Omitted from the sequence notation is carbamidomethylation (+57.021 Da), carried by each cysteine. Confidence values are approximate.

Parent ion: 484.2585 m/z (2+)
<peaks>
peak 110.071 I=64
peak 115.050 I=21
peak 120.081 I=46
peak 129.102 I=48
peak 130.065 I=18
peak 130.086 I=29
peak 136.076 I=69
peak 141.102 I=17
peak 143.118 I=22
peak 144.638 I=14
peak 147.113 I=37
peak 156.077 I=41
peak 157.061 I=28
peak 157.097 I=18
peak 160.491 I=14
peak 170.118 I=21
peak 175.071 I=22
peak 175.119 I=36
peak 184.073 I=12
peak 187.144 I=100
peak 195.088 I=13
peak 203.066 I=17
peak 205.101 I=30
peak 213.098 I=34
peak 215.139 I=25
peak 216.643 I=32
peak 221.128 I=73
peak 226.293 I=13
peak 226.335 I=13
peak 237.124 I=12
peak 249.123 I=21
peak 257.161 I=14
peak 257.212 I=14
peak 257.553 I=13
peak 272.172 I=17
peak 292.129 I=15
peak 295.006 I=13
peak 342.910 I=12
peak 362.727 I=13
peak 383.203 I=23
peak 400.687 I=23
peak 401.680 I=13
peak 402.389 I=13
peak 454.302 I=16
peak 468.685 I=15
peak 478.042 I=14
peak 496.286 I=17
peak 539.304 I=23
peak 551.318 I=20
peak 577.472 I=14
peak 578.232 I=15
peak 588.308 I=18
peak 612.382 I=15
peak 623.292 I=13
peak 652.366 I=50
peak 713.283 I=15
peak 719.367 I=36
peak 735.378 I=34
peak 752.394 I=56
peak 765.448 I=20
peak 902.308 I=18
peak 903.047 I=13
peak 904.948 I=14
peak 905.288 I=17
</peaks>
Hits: {"SDITYQLK": 0.95}
Error: +0.2 ppm; Backbone bonds with an ion: 4 of 7; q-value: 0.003; Protein: Metallopeptidase (A0A0F7SSB4); Organism: Phaffia rhodozyma; Measured neutral mass: 966.502 Da; Residues whose order the peaks leave open: S1-D2, Y5-L7
Peak identities:
136.076 → imm. Y
652.366 → y5
129.102 → y1-H2O
147.113 → y1
130.086 → y1-NH3
175.071 → a2
551.318 → y4
765.448 → y6
203.066 → b2

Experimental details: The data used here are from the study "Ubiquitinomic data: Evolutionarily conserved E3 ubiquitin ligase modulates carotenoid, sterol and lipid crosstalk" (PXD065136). In terms of species, the sample is from Phaffia rhodozyma. The proteins had been digested by trypsin. Spectra were acquired by HCD fragmentation; the instrument was Q Exactive HF-X.